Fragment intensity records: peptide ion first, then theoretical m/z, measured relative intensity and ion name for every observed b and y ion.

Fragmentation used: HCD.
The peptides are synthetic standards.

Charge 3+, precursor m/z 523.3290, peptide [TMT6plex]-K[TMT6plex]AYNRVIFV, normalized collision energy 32
<pre>
118.086:3157 = y1
265.155:10000 = y2
294.218:4473 = b1²⁺
329.736:2894 = b2²⁺
411.268:3420 = b3²⁺
546.340:2106 = b5²⁺
595.874:2106 = b6²⁺
652.416:6580 = b7²⁺
725.950:4212 = b8²⁺
910.515:1843 = y7
981.552:2894 = y8
</pre>

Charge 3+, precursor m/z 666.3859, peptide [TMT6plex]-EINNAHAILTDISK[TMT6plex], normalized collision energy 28
<pre>
376.276:900 = y1
454.743:5400 = b6²⁺
463.308:3201 = y2
490.262:10000 = b7²⁺
546.804:7500 = b8²⁺
576.392:1801 = y3
603.346:4800 = b9²⁺
613.869:500 = y9²⁺
653.869:1100 = b10²⁺
691.419:2300 = y4
700.383:400 = b4
711.383:3501 = b11²⁺
767.925:1200 = b12²⁺
771.420:1600 = b5
792.466:3899 = y5
811.441:400 = b13²⁺
905.551:2700 = y6
908.479:200 = b6
979.516:100 = b7
1018.635:1300 = y7
1089.672:700 = y8
</pre>

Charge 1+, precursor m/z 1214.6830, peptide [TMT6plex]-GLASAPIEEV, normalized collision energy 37
<pre>
118.086:300 = y1
287.192:2600 = b1
376.171:100 = y3
400.276:4500 = b2
471.313:5801 = b3
558.345:10000 = b4
586.308:400 = y5
629.382:4500 = b5
726.435:600 = b6
839.519:500 = b7
968.561:400 = b8
1097.604:100 = b9
</pre>

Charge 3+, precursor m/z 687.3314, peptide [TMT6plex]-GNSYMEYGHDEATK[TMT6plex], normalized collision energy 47
<pre>
287.192:1801 = b1
376.276:5200 = y1
401.235:3101 = b2
477.323:3701 = y2
488.267:8599 = b3
548.361:2700 = y3
651.330:10000 = b4
677.403:2100 = y4
692.295:300 = b10²⁺
782.370:4900 = b5
792.430:2300 = y5
911.413:4600 = b6
1074.476:600 = b7
1131.498:1000 = b8
</pre>

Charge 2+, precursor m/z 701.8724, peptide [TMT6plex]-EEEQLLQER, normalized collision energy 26
<pre>
175.119:10000 = y1
858.441:10000 = b5
971.525:10000 = b6
1228.626:10000 = b8
</pre>

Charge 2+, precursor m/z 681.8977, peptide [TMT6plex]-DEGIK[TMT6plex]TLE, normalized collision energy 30
<pre>
345.197:2900 = b1
474.240:2400 = b2
501.305:3601 = b5²⁺
531.261:600 = b3
551.829:3799 = b6²⁺
608.371:10000 = b7²⁺
644.345:1300 = b4
719.450:1600 = y4
832.534:200 = y5
889.556:1801 = y6
1018.598:1300 = y7
</pre>

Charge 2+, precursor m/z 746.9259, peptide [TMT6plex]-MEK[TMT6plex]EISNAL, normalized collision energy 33
<pre>
132.102:100 = y1
203.139:100 = y2
317.182:200 = y3
361.211:900 = b1
404.214:200 = y4
488.781:4700 = b4²⁺
490.253:900 = b2
545.323:4399 = b5²⁺
588.839:3501 = b6²⁺
645.860:10000 = b7²⁺
681.379:8901 = b8²⁺
847.511:200 = b3
976.554:600 = b4
1003.599:700 = y7
1089.638:500 = b5
1132.641:700 = y8
1176.670:300 = b6
</pre>

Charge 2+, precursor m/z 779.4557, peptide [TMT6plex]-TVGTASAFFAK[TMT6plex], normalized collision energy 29
<pre>
331.218:7700 = b1
376.276:7598 = y1
430.286:8398 = b2
447.313:5000 = y2
487.308:2600 = b3
588.355:5200 = b4
594.381:6299 = y3
659.393:4900 = b5
741.450:6499 = y4
746.425:3201 = b6
812.487:3999 = y5
817.462:5298 = b7
899.519:6602 = y6
964.530:3899 = b8
970.556:3501 = y7
1071.604:1801 = y8
1128.625:10000 = y9
1182.636:2800 = b10
1227.693:4900 = y10
</pre>

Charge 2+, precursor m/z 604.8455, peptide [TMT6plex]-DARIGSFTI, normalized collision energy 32
<pre>
132.102:1400 = y1
233.150:6499 = y2
343.213:700 = b4²⁺
345.197:9502 = b1
371.724:1000 = b5²⁺
380.218:500 = y3
415.240:2400 = b6²⁺
416.234:500 = b2
488.774:4099 = b7²⁺
539.298:10000 = b8²⁺
637.356:400 = y6
793.457:200 = y7
829.473:400 = b6
864.494:8198 = y8
976.541:700 = b7
1077.589:400 = b8
</pre>

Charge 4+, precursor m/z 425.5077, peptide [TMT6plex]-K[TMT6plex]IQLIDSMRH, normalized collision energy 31
<pre>
156.077:1100 = y1
265.629:600 = y4²⁺
294.218:500 = b1²⁺
312.178:300 = y2
323.142:200 = y5²⁺
350.760:2800 = b2²⁺
414.789:10000 = b3²⁺
443.218:400 = y3
471.331:5801 = b4²⁺
515.318:300 = b9³⁺
527.873:300 = b5²⁺
530.250:1500 = y4
585.387:1000 = b6²⁺
628.903:200 = b7²⁺
645.277:3799 = y5
758.361:400 = y6
</pre>